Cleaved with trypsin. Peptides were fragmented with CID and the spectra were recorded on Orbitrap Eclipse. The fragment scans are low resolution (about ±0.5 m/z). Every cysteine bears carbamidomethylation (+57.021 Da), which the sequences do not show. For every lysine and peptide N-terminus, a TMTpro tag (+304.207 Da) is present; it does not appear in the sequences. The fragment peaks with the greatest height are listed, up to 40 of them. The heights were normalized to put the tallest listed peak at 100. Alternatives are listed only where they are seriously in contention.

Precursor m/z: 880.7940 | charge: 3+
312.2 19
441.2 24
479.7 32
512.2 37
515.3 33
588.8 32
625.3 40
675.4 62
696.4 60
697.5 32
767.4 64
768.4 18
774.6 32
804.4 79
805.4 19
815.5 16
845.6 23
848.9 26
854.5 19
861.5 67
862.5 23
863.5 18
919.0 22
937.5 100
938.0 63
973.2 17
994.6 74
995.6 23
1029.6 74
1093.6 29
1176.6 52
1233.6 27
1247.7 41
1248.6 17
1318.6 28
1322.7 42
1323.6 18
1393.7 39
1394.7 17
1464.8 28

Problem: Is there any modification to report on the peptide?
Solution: No, nothing to report.

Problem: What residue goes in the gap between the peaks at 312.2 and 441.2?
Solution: The spacing of 129.0 matches glutamate (E), whose residue mass is 129.0.

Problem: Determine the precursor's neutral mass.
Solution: 2639.360 Da, found by subtracting 1.00728 from the m/z and multiplying the difference by 3.

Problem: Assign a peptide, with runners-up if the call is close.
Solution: EAGIEGPAFAANDVNLAALAEHR
Certainty: 0.99

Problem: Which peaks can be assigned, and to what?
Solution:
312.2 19 y2+
441.2 24 y3+
479.7 32 n/a
512.2 37 y4+
515.3 33 b8++
588.8 32 n/a
625.3 40 y5+
675.4 62 b4+
696.4 60 y6+
697.5 32 n/a
767.4 64 y7+
768.4 18 y7+ iso1
774.6 32 b13++
804.4 79 b5+
805.4 19 b5+ iso1
815.5 16 n/a
845.6 23 n/a
848.9 26 n/a
854.5 19 n/a
861.5 67 b6+
862.5 23 n/a
863.5 18 n/a
919.0 22 y18++
937.5 100 b16++
938.0 63 n/a
973.2 17 b17++
994.6 74 y9+
995.6 23 y9+ iso1
1029.6 74 b8+
1093.6 29 y10+
1176.6 52 b9+
1233.6 27 b22++
1247.7 41 b10+
1248.6 17 b10+ iso1
1318.6 28 b11+
1322.7 42 y12+
1323.6 18 y12+ iso1
1393.7 39 y13+
1394.7 17 y13+ iso1
1464.8 28 y14+

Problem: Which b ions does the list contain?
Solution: b4, b5, b6, b8, b9, b10, b11, b13, b16, b17 and b22.

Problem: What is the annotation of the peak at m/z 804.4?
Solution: The signal at m/z 804.4 corresponds to b5+, namely the first 5 residues (EAGIE), charge 1+.

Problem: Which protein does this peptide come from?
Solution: Putative ROK-family transcriptional regulator (KY5_0858c, A0A291Q308), residues 196 to 218.

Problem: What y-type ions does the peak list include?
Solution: y2, y3, y4, y5, y6, y7, y9, y10, y12, y13, y14 and y18.